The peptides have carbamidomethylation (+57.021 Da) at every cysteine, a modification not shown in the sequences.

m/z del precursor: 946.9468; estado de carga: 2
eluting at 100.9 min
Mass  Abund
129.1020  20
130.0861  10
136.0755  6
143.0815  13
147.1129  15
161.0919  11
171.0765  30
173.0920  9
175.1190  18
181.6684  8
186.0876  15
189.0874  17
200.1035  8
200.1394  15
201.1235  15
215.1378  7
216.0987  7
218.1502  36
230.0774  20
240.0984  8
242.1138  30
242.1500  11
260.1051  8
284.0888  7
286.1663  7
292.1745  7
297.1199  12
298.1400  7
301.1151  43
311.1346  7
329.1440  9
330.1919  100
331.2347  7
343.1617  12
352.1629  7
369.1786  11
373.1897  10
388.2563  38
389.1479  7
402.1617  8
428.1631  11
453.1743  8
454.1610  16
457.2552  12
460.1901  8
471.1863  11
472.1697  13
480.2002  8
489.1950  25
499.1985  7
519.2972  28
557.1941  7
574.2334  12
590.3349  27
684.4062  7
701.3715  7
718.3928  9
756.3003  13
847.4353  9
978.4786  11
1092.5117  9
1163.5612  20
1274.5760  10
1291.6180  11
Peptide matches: {"STANDIQANMEQAMGIAK": "very strong"}
Modifications: none
Formula: C76H129N23O29S2
Monoisotopic mass: 1891.8768 Da
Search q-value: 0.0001
From protein: ESAT-6-like protein EsxD (esxD, O05453)
Neutral mass: 1891.879 Da
Fragment assignments: internal AND 301.1151 | y4 388.2563 | y2 218.1502 | b2-H2O 171.0765 | b3-H2O 242.1138 | y5 519.2972 | y6 590.3349 | b5 489.1950 | y1-H2O 129.1020 | y11 1163.5612 | internal ND 230.0774 | b2 189.0874 | internal AN 186.0876 | y2-H2O 200.1394 | y2-NH3 201.1235 | y1 147.1129 | b5-NH3 472.1697 | internal NDI 343.1617 | a2 161.0919 | b5-H2O 471.1863 | y12 1291.6180 | internal IQ 242.1500 | y9 978.4786 | y1-NH3 130.0861 | internal AMGI 373.1897 | internal EQA 329.1440 | y7 718.3928 | internal TA 173.0920 | y8 847.4353 | y10 1092.5117 | internal AMG 260.1051 | internal QA 200.1035 | internal TAND 402.1617 | internal MEQA 460.1901 | y7-NH3 701.3715 | internal EQA-H2O 311.1346 | y3 331.2347 | internal MEQ 389.1479

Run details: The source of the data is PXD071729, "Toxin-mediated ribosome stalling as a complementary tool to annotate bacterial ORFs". Organism: Mycobacterium tuberculosis H37Rv. The study uses induction of the ribosome-stalling toxin VapC4 in Mycobacterium tuberculosis to find newly synthesized proteins and help annotate open reading frames. A vapC4 expression plasmid was induced (or not) with anhydrotetracycline in a parental strain and a vapBC4 deletion strain, and nascent proteins were labelled and enriched. The digesting enzyme was trypsin. Instrument | Orbitrap Eclipse.